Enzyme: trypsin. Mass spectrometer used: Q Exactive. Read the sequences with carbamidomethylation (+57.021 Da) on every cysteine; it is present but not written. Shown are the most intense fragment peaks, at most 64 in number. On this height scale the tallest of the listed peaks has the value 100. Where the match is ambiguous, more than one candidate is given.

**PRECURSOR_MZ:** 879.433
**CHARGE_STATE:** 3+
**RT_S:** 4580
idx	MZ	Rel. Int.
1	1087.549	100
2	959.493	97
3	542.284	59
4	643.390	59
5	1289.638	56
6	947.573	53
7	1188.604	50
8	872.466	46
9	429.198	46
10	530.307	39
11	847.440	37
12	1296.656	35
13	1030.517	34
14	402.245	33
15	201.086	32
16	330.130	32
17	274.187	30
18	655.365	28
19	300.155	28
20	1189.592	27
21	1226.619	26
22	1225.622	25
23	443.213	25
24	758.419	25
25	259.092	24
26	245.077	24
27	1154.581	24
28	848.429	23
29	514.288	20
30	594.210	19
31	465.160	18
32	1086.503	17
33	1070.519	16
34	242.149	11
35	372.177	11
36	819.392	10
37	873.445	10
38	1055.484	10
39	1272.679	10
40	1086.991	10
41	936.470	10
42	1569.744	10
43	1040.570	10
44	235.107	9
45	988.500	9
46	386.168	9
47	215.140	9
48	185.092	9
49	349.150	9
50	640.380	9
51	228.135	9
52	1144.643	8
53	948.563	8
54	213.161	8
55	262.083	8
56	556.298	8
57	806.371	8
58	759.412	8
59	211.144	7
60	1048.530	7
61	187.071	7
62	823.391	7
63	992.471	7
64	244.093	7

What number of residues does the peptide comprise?
24 amino acid residues.

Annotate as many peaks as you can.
[(274.187, "y2 +VR"), (402.245, "y3 +Q"), (530.307, "y4 +Q"), (643.390, "y5 +L"), (758.419, "y6 +D"), (872.466, "y7 +N"), (959.493, "y8 +S"), (1030.517, "y9 +A"), (1087.549, "y10 +G"), (1188.604, "y11 +T"), (1289.638, "y12 +T"), (300.155, "b3 +VAE"), (429.198, "b4 +E"), (542.284, "b5 +I"), (655.365, "b6 +I"), (1070.519, "y10-NH3"), (514.288, "a5"), (187.071, "int. GE"), (201.086, "int. AE"), (228.135, "int. QV"), (242.149, "int. LQ"), (245.077, "int. ED"), (259.092, "int. EE"), (330.130, "int. AEE"), (372.177, "int. EEI"), (443.213, "int. AEEI"), (465.160, "int. YGED")]

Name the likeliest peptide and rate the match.
VAEEIIYGEDEVTTGASNDLQQVR
Probability: 0.99
Next best: n/a

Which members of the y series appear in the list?
y2, y3, y4, y5, y6, y7, y8, y9, y10, y11 and y12.